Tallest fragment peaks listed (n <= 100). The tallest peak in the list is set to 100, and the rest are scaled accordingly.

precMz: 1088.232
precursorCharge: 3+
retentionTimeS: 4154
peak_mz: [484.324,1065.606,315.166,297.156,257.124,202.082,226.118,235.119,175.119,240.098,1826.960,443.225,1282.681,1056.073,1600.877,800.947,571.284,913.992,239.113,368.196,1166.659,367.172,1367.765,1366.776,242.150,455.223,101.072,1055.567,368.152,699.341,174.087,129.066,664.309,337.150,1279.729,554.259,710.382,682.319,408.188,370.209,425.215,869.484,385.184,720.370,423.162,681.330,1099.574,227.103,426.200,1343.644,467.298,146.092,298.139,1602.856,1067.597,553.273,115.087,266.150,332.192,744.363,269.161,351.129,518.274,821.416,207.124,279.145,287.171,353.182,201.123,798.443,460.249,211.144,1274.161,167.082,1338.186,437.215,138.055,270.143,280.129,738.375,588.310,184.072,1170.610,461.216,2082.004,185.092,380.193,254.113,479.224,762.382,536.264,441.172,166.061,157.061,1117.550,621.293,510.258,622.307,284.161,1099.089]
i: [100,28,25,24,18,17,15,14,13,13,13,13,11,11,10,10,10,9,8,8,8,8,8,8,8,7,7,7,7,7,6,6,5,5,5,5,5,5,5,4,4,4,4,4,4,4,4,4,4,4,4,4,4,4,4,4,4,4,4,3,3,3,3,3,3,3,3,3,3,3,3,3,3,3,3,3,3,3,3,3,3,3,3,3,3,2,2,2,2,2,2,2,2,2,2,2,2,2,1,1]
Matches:
* NSLQQQPQAASPSVPEPHSLTPVAQADPLVR (confidence 99%)
Chemical formula: C141H228N42O47
Taxon: Homo sapiens
Neutral mass: 3261.674 Da
Annotation: 484.32 (y4) | 1065.61 (y10) | 315.17 (b3) | 297.16 (b3-18) | 257.12 (int QQ) | 202.08 (b2) | 226.12 (int QP) | 235.12 (int PH) | 175.12 (y1) | 1826.96 (y17) | 443.23 (b4) | 1282.68 (y25^2+) | 1056.07 (y20^2+ isotope) | 1600.88 (y15) | 800.95 (y15^2+) | 571.28 (b5) | 913.99 (y17^2+) | 368.20 (int PQAA) | 1166.66 (y11) | 1366.78 (y13) | 242.15 (int LQ) | 455.22 (int PQAAS) | 101.07 (imm. Q) | 1055.57 (y20^2+) | 699.34 (b6) | 174.09 (a2) | 1279.73 (y12) | 554.26 (b5-17) | 682.32 (b6-17) | 370.21 (int LQQ) | 425.22 (b4-18) | 869.48 (y8) | 385.18 (int QQQ) | 681.33 (b6-18) | 227.10 (int PE) | 426.20 (b4-17) | 467.30 (y4-17) | 298.14 (b3-17) | 553.27 (b5-18) | 266.15 (int PSV-18) | 207.12 (int PH-28) | 287.17 (a3) | 201.12 (int SL) | 798.44 (y7) | 211.14 (int PL) | 1274.16 (y25-17^2+) | 167.08 (int SP-18) | 1338.19 (y26-17^2+) | 184.07 (b2-18) | 461.22 (int PEPH) | 185.09 (int SP) | 510.26 (int PSVPE) | 284.16 (int PSV) | 1099.09 (y21^2+)

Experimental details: Taxon: Homo sapiens. Sample conditions: material: primary macrophages; treatment: uninfected; time: 6 h; extract: phosphopeptide enrichment (iron affinity); method: Q Exactive positive DDA top10 HCD, 110 min gradient. Spectra were acquired by HCD fragmentation.